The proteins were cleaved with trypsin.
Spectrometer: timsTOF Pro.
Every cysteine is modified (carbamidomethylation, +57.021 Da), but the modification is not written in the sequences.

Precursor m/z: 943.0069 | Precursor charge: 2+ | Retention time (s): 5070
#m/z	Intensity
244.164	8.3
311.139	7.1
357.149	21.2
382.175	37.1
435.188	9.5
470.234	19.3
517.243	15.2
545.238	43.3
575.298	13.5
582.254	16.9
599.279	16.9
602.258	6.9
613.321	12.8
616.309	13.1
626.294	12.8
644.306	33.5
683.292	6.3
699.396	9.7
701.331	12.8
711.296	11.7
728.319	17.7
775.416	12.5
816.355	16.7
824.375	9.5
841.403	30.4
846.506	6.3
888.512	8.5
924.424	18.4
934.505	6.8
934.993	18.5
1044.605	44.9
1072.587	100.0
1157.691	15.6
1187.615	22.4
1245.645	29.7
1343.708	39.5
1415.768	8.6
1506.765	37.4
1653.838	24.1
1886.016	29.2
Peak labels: y2 +PK = 244.164 | y8 = 846.506 | y10 +TP = 1044.605 | y11 +L = 1157.691 | y13 +EE = 1415.768 | b3 +NNQ = 357.149 | b4 +L = 470.234 | b5 +E = 599.279 | b6 +E = 728.319 | b7 +L = 841.403 | b5-NH3 = 582.254 | b6-NH3 = 711.296 | b7-NH3 = 824.375
Sequence: NNQLEELTPGALTFLPK
Assignment confidence: 0.90
Modified residues: none; Theoretical neutral mass: 1883.9993 Da; Bond coverage: 7 of 16; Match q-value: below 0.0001; Observed mass: 1883.999 Da; Order not fixed by the main ion series: N1-Q3, T8-P9, G10-L15, P16-K17